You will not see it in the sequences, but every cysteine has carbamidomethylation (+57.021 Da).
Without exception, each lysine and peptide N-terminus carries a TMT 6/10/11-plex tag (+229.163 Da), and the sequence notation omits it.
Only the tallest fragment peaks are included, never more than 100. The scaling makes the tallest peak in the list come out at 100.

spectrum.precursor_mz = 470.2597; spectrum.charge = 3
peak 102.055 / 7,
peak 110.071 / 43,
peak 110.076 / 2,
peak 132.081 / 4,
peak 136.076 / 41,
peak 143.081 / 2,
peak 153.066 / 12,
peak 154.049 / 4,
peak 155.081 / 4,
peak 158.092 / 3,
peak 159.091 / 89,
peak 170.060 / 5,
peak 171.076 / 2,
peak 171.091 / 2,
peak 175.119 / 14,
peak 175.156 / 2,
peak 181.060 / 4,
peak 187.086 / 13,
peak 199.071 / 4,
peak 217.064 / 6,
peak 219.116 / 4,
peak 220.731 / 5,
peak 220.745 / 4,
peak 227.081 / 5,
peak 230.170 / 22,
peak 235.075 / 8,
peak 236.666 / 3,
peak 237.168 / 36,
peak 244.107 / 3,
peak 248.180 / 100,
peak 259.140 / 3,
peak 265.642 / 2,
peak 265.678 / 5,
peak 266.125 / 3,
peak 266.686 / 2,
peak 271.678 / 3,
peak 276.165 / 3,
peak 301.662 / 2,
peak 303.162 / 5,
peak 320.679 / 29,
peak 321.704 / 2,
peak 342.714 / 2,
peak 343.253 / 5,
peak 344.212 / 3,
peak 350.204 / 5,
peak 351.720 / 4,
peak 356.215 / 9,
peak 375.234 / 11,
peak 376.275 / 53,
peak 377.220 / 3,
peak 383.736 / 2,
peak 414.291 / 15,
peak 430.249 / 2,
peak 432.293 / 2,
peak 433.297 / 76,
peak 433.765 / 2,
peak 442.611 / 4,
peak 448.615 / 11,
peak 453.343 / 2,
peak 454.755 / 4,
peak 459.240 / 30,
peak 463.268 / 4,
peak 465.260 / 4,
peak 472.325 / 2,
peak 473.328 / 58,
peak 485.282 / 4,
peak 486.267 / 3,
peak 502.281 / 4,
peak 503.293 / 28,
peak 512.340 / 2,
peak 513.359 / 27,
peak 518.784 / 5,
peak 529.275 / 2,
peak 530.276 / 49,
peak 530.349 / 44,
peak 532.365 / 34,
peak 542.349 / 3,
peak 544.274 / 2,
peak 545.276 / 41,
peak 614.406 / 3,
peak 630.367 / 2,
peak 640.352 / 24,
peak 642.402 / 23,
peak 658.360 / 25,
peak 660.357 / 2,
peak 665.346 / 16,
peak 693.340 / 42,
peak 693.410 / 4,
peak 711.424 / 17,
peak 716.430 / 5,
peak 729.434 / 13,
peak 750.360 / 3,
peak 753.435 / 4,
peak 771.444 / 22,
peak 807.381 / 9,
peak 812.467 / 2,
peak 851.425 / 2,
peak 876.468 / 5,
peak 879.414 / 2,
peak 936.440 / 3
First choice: NDAYWGPK
Confidence: 99%
Mods: only the fixed ones; Theoretical neutral mass: 1407.7552 Da; Mass error: +1.4 ppm; Cleavages seen: 7 of 7; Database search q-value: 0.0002; Observed mass: 1407.757 Da
Peak assignments:
376.275  y1
473.328  y2
237.168  y2 2+
530.349  y3
265.678  y3 2+
716.430  y4
344.212  b1
459.240  b2
530.276  b3
693.340  b4
879.414  b5
936.440  b6
512.340  y3-H2O
350.204  y4-NH3 2+
502.281  a3
665.346  a4
851.425  a5
136.076  imm. Y
159.091  imm. W
230.170  whole tag
Likely co-fragmented peptide: AEDILHQVTR/3 at m/z 470.94, with y1 175.119, y2 276.165, y3 375.234, b2 430.249, y4 503.293, b3 545.276, y5 640.352, b4 658.360, y6 753.435, b5 771.444

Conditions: Biological source: Oceanidesulfovibrio marinus. Proteins were cut into peptides with trypsin. Instrument: Q Exactive Plus, HCD.